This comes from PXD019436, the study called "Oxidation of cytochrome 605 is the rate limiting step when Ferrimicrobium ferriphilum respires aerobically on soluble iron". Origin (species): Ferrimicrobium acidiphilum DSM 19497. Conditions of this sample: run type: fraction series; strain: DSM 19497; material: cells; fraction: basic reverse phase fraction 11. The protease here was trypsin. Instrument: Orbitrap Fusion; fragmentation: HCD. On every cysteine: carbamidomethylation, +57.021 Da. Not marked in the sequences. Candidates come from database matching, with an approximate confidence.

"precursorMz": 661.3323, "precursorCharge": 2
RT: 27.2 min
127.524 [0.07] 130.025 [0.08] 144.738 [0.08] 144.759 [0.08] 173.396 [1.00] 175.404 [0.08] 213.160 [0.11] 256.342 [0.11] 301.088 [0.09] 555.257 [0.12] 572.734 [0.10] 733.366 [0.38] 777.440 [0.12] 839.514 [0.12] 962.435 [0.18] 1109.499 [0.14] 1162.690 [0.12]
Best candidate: VLFNDPGTGVM[Oxidation]R
P(correct): 0.90
Mods: oxidation on M11
Chemical formula: C57H92N16O18S
Precursor mass error: +0.3 ppm
Share of listed intensity explained: 31%
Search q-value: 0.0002
Taxon: Ferrimicrobium acidiphilum
Residues whose order the peaks leave open: V1-L2, N4-D5, P6-R12
Ion assignments:
ion	m/z
b2	213.160
y10²⁺	555.257
y7	733.366
y9	962.435
y10	1109.499